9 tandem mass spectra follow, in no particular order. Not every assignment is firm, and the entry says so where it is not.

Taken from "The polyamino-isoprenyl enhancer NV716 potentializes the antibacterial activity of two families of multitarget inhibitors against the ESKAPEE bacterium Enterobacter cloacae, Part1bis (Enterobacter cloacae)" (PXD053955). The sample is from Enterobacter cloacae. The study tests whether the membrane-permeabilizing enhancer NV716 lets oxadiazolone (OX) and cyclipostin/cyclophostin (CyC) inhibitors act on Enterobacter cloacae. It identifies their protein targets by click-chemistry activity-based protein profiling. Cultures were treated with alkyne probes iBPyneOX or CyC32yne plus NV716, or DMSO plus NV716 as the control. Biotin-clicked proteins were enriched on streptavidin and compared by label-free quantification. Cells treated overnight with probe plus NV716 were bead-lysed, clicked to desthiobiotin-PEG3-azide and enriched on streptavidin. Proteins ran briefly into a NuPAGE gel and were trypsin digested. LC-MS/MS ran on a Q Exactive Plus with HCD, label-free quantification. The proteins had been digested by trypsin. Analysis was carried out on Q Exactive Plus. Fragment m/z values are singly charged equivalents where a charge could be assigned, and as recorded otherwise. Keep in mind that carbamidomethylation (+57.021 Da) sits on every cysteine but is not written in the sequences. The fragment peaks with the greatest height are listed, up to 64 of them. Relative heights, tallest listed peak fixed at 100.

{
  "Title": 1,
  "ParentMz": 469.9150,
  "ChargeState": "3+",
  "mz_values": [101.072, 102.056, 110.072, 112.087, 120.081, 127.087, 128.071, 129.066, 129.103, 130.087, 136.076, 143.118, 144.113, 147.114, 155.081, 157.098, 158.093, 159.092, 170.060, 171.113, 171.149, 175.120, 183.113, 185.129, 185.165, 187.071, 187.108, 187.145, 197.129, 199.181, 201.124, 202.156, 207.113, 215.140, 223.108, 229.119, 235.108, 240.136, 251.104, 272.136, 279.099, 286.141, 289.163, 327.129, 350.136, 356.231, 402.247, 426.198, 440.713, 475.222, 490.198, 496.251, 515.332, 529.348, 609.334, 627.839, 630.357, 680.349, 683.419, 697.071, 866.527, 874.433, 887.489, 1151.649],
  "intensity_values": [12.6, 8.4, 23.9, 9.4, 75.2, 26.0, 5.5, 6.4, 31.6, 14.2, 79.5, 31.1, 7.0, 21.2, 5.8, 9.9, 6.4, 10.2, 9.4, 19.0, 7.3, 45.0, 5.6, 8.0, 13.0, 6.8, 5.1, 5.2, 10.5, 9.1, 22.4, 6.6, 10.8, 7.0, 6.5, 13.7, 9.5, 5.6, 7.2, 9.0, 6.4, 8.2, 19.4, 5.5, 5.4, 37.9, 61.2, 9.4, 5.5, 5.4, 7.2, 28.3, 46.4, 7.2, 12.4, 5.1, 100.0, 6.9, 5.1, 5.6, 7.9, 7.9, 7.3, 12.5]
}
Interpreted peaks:
175.120 y1
289.163 y2
402.247 y3
515.332 y4
630.357 y5
887.489 y8
171.113 b2
286.141 b3
158.093 y1-NH3
272.136 y2-NH3
143.118 a2
187.071 int(AD)
201.124 int(DL-CO)
207.113 int(YA-CO)
229.119 int(DL)
235.108 int(YA)
251.104 int(DY-CO)
279.099 int(DY)
350.136 int(ADY)
112.087 immonium R-NH3
136.076 immonium Y
Peptide call: VADYASAVDLINR with an M+1 precursor (99%)
Bonds covered: 8 of 12
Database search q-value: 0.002
Precursor neutral mass: 1406.723 Da (M+1 peak)

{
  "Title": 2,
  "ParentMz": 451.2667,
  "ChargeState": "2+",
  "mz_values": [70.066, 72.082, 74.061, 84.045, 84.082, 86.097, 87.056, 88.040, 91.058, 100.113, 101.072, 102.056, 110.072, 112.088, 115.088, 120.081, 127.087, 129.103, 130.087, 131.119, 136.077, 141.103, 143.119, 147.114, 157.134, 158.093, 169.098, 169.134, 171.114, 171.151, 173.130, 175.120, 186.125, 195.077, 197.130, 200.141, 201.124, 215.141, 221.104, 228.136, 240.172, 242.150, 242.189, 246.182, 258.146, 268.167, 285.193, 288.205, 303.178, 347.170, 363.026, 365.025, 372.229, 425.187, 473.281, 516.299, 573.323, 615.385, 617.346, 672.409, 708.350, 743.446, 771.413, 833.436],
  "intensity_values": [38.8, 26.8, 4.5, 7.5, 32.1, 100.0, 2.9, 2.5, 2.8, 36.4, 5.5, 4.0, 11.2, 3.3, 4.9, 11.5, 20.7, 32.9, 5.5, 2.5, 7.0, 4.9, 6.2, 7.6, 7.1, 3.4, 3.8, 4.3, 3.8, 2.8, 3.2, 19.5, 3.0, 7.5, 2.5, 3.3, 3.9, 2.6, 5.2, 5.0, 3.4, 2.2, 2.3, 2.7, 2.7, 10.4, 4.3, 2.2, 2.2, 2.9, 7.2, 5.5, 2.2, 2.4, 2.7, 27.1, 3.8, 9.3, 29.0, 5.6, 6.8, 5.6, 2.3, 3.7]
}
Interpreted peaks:
175.120 y1
288.205 y2
516.299 y4
617.346 y5
285.193 b2
242.150 b4^2+
158.093 y1-NH3
268.167 b2-NH3
70.066 immonium P
74.061 immonium T
86.097 immonium L/I
112.088 immonium R-NH3
Peptide call: LK[+43.0058]TPMIR (90%)
Bonds covered: 5 of 6
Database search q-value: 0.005
Precursor neutral mass: 900.519 Da

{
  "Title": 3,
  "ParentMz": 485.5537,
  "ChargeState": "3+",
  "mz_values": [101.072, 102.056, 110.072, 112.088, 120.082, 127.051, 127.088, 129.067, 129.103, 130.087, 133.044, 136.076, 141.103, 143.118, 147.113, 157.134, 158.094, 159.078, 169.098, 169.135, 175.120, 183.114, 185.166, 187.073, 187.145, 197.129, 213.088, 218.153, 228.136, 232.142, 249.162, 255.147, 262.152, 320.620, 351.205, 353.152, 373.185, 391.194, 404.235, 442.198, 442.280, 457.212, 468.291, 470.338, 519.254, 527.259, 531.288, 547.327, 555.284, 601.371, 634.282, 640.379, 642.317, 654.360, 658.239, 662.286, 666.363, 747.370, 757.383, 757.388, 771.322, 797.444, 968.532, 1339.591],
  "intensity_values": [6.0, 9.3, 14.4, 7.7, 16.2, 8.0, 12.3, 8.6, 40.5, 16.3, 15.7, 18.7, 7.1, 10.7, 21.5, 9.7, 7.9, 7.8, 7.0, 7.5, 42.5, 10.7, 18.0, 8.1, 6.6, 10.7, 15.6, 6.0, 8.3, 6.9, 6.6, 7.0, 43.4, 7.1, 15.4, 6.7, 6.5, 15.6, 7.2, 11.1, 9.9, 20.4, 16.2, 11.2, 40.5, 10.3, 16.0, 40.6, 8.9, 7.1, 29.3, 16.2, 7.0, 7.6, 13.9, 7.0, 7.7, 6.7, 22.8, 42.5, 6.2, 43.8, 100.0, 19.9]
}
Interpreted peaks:
175.120 y1
262.152 y2
391.194 y3
519.254 y5
658.239 y6
771.322 y7
228.136 b2
457.212 b4
158.094 y1-NH3
373.185 y3-H2O
320.620 y6-H2O^2+
662.286 y12-H2O^2+
101.072 immonium Q
102.056 immonium E
112.088 immonium R-NH3
Peptide call: INDNQVIDGAESR plus an aluminium ion in place of three protons (+23.958 Da), site not determined (90%)
Precursor neutral mass: 1453.639 Da

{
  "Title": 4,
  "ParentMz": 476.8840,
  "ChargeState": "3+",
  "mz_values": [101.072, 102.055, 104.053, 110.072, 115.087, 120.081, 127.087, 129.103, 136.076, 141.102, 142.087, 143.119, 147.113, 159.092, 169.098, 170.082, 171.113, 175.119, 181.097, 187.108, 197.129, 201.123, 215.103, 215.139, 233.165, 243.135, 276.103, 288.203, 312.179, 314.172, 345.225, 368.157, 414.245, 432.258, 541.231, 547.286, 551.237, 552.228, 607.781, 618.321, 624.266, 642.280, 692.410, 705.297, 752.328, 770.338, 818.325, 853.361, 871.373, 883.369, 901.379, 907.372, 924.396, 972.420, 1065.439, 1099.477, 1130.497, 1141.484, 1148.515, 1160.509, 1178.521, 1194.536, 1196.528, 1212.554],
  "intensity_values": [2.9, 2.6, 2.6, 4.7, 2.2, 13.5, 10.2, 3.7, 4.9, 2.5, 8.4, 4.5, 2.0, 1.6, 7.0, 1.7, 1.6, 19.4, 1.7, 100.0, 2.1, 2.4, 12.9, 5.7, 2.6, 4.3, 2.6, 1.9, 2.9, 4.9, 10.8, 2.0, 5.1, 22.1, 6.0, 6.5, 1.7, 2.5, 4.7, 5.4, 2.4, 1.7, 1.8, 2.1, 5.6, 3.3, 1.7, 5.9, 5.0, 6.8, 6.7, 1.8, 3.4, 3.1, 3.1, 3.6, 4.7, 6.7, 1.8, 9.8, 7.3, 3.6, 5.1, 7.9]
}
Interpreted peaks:
175.119 y1
288.203 y2
345.225 y3
432.258 y4
642.280 y6
770.338 y7
901.379 y8
972.420 y9
551.237 y10^2+
607.781 y11^2+
215.103 b2
414.245 y4-H2O
624.266 y6-H2O
752.328 y7-H2O
883.369 y8-H2O
1196.528 y11-H2O
187.108 a2
143.119 int(GI-CO)
171.113 int(GI)
215.139 int(LE-CO)
243.135 int(LE)
314.172 int(LEA)
101.072 immonium Q
102.055 immonium E
104.053 immonium M
Peptide call: DVLEAMQADSGIR plus an aluminium ion in place of three protons (+23.958 Da), site not determined (90%)
Precursor neutral mass: 1427.630 Da

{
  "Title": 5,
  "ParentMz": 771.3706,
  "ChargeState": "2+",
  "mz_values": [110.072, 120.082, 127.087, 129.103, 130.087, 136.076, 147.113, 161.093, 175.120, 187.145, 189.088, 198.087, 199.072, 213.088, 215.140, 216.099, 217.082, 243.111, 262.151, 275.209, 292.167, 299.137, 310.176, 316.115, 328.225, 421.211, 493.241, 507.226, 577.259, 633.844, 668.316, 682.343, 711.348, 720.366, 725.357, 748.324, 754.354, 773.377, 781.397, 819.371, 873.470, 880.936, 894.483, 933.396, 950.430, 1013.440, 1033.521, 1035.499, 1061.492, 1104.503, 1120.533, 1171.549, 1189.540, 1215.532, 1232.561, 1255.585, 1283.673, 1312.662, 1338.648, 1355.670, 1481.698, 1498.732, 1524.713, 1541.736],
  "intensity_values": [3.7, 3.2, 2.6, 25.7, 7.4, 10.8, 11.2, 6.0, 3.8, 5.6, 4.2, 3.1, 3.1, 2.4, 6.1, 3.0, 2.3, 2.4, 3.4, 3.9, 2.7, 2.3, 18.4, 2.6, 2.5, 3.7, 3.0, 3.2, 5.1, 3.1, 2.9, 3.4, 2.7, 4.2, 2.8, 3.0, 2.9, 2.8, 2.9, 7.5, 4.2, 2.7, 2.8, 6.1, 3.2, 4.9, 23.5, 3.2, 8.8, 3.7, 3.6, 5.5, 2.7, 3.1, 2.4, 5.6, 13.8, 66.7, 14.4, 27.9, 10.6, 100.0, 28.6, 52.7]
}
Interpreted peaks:
147.113 y1
310.176 y2
1355.670 y10
748.324 b6
819.371 b7
933.396 b8
1104.503 b9
1232.561 b10
129.103 y1-H2O
130.087 y1-NH3
292.167 y2-H2O
421.211 y3-NH3
1338.648 y10-NH3
1215.532 b10-NH3
1541.736 precursor
120.082 immonium F
136.076 immonium Y
Peptide call: ADFREEANK[+43.0058]QYK (90%)
Bonds covered: 7 of 11
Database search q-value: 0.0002
Precursor neutral mass: 1540.727 Da

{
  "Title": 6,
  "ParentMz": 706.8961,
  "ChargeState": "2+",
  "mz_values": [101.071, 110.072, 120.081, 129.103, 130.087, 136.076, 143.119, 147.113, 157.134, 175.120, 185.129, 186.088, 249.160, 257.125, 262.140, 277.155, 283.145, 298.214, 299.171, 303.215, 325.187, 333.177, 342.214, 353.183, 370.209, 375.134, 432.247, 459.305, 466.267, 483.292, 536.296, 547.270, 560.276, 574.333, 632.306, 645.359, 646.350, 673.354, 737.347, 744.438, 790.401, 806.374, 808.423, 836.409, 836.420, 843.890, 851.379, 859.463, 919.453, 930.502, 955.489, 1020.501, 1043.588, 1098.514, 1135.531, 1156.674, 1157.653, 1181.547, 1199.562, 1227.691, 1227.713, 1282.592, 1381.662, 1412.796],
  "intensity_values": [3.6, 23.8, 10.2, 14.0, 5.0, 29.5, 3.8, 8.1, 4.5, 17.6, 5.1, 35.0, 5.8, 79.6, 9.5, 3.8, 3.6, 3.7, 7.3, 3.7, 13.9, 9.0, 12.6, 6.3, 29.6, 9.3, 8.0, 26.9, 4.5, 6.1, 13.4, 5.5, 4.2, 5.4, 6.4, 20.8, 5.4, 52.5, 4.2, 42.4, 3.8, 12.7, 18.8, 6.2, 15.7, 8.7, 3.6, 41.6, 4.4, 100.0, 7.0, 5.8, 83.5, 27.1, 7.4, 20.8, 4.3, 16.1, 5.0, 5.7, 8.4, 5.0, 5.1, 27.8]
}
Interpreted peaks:
175.120 y1
303.215 y2
459.305 y4
574.333 y5
744.438 y7
859.463 y8
930.502 y9
1043.588 y10
1156.674 y11
1227.713 y12
186.088 b2
257.125 b3
370.209 b4
483.292 b5
353.183 b4-NH3
466.267 b5-NH3
342.214 a4
1412.796 precursor
157.134 int(AL-CO)
185.129 int(AL)
298.214 int(ALL)
299.171 int(NAL)
Peptide call: ANALLAN[+0.9840]GLDGVKR (99%)
Bonds covered: 10 of 13
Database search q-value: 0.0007
Precursor neutral mass: 1411.778 Da

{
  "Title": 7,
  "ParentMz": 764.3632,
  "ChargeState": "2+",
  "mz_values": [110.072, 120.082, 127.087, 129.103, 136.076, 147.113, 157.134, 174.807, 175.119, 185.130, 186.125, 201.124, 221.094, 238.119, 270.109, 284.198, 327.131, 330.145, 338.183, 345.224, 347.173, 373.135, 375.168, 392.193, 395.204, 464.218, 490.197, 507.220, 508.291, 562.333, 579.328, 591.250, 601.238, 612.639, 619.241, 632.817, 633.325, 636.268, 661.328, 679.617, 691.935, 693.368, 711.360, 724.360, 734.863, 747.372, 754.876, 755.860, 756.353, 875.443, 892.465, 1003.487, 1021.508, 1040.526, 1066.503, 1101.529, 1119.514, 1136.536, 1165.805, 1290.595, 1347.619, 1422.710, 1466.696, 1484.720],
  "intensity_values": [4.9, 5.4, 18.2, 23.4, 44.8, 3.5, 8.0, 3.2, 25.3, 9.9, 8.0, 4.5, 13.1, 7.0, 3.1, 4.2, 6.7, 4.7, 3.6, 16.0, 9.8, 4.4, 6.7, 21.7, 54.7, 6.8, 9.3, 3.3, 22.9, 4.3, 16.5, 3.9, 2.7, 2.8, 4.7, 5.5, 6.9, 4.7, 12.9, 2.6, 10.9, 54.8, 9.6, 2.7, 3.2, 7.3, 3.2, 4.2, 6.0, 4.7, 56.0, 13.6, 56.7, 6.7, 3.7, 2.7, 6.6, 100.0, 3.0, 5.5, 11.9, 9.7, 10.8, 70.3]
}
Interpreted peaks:
175.119 y1
338.183 y2
395.204 y3
508.291 y4
579.328 y5
693.368 y6
892.465 y8
1021.508 y9
1136.536 y10
632.817 y11^2+
661.328 y12^2+
392.193 b3
507.220 b4
636.268 b5
875.443 y8-NH3
1119.514 y10-NH3
375.168 b3-NH3
490.197 b4-NH3
619.241 b5-NH3
157.134 int(AL-CO)
185.130 int(AL)
186.125 int(GK)
221.094 int(GY)
373.135 int(DEQ)
136.076 immonium Y
Peptide call: [+43.0058]-YGKDEQANALGYR (55%); YGK[+43.0058]DEQANALGYR (35%)
Positional isomers that this scan does not fully resolve.
Precursor neutral mass: 1526.712 Da

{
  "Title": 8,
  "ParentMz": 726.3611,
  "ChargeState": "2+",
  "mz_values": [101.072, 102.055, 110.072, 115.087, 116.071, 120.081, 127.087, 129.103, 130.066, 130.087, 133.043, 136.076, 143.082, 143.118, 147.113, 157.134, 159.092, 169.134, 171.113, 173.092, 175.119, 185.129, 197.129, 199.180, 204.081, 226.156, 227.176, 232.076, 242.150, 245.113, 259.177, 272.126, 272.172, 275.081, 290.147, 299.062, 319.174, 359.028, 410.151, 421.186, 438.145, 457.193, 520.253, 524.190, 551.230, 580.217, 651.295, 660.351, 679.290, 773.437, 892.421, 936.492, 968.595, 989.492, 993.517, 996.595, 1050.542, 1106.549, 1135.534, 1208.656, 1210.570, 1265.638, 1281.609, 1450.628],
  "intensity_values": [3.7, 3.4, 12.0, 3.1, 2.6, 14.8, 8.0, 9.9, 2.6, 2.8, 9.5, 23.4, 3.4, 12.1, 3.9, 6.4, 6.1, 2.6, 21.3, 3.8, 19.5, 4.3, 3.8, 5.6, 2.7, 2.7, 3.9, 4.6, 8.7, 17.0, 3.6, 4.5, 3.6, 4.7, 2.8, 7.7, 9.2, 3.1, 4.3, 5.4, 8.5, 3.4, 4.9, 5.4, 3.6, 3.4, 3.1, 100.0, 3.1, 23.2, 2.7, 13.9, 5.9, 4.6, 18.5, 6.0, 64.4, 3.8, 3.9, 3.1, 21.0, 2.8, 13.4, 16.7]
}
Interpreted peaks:
175.119 y1
319.174 y3
660.351 y6
773.437 y7
936.492 y8
993.517 y9
1050.542 y10
1210.570 y11
1281.609 y12
171.113 b2
242.150 b3
679.290 b7
143.118 a2
651.295 a7
115.087 int(AA-CO)
143.082 int(AA)
204.081 int(AC-CO)
232.076 int(AC)
275.081 int(CGG)
438.145 int(CGGY)
133.043 immonium C(cam)
136.076 immonium Y
Peptide call: VAACGGYIPMISGR (99%)
Bonds covered: 9 of 13
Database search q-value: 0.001
Precursor neutral mass: 1450.708 Da
Cleavage: one end was not made by the enzyme

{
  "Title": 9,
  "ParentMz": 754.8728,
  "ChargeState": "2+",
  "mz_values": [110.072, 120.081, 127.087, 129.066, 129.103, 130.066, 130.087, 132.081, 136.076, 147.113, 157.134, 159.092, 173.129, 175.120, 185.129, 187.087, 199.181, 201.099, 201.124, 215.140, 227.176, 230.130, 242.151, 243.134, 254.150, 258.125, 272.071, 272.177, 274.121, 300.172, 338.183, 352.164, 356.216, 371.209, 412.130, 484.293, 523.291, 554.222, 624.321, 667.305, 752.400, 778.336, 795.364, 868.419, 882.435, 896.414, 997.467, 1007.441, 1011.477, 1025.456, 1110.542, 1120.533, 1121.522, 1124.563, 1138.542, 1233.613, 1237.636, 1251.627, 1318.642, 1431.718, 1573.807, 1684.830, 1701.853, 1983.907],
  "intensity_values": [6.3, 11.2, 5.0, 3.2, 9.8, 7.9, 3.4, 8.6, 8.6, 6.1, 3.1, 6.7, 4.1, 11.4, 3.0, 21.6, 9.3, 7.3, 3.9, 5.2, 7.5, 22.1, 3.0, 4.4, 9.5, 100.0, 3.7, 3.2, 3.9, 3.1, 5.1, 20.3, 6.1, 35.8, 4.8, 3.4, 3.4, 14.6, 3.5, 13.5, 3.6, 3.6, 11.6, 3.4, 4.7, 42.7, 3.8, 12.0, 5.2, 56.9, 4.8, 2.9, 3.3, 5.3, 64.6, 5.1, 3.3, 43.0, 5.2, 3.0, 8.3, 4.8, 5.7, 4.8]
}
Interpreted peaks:
175.120 y1
338.183 y2
1025.456 y8
1138.542 y9
1251.627 y10
258.125 b2
371.209 b3
484.293 b4
1007.441 y8-H2O
1120.533 y9-H2O
1121.522 y9-NH3
1233.613 y10-H2O
230.130 a2
199.181 int(LL-CO)
227.176 int(LL)
242.151 int(QI)
272.177 int(WL-CO)
300.172 int(WL)
136.076 immonium Y
159.092 immonium W
Peptide call: AWLLDTQIS[+27.9949]DYR (20%); AWLLDT[+27.9949]QISDYR (10%)
Positional isomers that this scan does not fully resolve.
Precursor neutral mass: 1507.731 Da